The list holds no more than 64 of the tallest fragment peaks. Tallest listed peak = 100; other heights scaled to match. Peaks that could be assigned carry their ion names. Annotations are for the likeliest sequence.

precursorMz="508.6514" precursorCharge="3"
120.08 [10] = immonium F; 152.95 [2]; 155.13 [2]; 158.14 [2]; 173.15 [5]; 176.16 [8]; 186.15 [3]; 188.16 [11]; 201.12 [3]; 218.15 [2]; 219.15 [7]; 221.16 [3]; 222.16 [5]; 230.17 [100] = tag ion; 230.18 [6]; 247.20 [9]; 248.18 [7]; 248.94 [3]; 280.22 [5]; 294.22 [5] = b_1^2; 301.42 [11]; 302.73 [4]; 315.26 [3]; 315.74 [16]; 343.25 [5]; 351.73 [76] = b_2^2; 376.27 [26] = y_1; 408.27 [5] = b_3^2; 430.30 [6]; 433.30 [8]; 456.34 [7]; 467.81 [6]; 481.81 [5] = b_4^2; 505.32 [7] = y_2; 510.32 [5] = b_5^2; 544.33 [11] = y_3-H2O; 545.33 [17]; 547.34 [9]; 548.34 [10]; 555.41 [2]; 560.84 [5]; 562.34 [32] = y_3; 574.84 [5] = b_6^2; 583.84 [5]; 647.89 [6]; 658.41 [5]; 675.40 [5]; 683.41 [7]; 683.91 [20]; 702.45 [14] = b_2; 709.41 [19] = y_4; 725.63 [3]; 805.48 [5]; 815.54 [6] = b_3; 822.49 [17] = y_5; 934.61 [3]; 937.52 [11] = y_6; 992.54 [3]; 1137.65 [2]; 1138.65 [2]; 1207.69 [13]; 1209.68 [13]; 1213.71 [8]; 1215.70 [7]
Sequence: [TMT6plex]-K[TMT6plex]DLFGEK[TMT6plex]
Estimated confidence: very strong
Mods: a TMT 6/10/11-plex tag on the N-terminus, a TMT 6/10/11-plex tag on K1 and a TMT 6/10/11-plex tag on K7
Molecular formula: C62[13C]12H121N12[15N]3O18
Theoretical neutral mass: 1522.9328 Da
Matched intensity: 54%
Cleavages seen: 6 of 6
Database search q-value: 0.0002
Neutral mass: 1522.932 Da

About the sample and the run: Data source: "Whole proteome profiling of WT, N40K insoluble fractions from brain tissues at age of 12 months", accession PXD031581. The sample analysed here came from Mus musculus. Experimental condition: run type: fraction series; material: hippocampus; time: 12 months of age; extract: RIPA-insoluble fraction (8 M urea, 2% SDS); tmt mix: wild type and N40K transgenic; fraction: 25. The protein sample was treated with trypsin for digestion. Spectra from Q Exactive HF, fragmentation method HCD.